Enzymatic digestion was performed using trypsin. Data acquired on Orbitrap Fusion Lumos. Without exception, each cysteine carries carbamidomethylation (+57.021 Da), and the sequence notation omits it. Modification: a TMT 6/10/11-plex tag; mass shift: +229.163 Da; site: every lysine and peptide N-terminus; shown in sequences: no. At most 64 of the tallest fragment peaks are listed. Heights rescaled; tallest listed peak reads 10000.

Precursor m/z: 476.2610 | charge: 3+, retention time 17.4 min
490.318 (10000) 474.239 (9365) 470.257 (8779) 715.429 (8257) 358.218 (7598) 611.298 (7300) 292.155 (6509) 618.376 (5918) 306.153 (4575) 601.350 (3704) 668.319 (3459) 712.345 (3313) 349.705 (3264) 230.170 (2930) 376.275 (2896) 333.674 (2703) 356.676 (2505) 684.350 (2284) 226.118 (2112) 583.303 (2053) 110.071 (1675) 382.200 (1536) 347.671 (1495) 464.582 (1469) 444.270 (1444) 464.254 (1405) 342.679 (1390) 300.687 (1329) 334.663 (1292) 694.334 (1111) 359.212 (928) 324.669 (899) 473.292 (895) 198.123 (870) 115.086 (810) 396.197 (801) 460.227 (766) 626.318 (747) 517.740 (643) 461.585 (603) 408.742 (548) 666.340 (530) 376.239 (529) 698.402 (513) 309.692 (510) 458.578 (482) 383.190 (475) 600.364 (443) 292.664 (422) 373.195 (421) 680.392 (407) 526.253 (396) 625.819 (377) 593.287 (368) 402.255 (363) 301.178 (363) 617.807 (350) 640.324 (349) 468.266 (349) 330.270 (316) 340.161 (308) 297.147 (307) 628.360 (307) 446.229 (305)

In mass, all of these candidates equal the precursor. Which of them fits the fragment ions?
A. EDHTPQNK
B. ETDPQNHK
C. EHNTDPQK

EDHTPQNK, option A. Per candidate, the matched b and y ions number 14 for A, 3 for B and 3 for C.

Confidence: firm, 99%
Marked peaks:
110.071 → Imm-H
198.123 → int PQ-CO
226.118 → int PQ
230.170 → intact tag
297.147 → b(3)-H2O^2
301.178 → y(3)-NH3^2
306.153 → b(3)^2
309.692 → y(3)^2
340.161 → int PQN
347.671 → b(4)-H2O^2
349.705 → y(4)-NH3^2
356.676 → b(4)^2
358.218 → y(4)^2
359.212 → b(1)
376.275 → y(1)
396.197 → b(5)-H2O^2
408.742 → y(5)^2
460.227 → b(6)-H2O^2
468.266 → y(6)-H2O^2
470.257 → p-H2O^3
473.292 → y(2)-NH3
474.239 → b(2)
490.318 → y(2)
517.740 → b(7)-NH3^2
526.253 → b(7)^2
583.303 → a(3)
593.287 → b(3)-H2O
600.364 → y(3)-H2O
601.350 → y(3)-NH3
611.298 → b(3)
618.376 → y(3)
684.350 → a(4)
694.334 → b(4)-H2O
698.402 → y(4)-NH3
712.345 → b(4)
715.429 → y(4)